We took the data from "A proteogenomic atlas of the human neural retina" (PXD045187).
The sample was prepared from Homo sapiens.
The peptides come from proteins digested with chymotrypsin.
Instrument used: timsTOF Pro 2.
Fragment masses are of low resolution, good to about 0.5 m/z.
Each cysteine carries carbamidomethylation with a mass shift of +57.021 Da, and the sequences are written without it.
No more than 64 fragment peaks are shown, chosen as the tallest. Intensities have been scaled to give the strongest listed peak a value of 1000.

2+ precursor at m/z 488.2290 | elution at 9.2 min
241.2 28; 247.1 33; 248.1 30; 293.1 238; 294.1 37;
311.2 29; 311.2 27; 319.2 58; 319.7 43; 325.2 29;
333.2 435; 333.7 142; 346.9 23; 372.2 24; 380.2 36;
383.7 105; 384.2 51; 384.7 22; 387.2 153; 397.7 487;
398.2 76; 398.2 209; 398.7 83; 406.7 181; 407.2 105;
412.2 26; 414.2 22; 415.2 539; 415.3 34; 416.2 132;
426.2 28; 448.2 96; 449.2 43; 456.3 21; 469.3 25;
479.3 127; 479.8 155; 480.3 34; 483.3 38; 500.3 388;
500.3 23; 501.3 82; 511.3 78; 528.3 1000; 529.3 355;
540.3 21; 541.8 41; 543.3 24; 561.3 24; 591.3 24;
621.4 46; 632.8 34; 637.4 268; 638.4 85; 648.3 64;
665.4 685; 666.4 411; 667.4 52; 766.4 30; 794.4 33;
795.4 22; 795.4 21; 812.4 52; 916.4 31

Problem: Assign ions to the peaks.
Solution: 311.2 y2, 448.2 y3, 561.3 y4, 415.2 b3, 528.3 b4, 665.4 b5, 333.2 b5++, 794.4 b6, 397.7 b6++, 293.1 y2-H2O, 543.3 y4-H2O, 398.2 b3-NH3, 511.3 b4-NH3, 648.3 b5-NH3, 387.2 a3, 637.4 a5, 479.3 parent-H2O++, 529.3 b4 M+1

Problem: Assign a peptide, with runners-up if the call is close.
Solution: REEIHEY 98%

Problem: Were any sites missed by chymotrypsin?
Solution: Count: 0.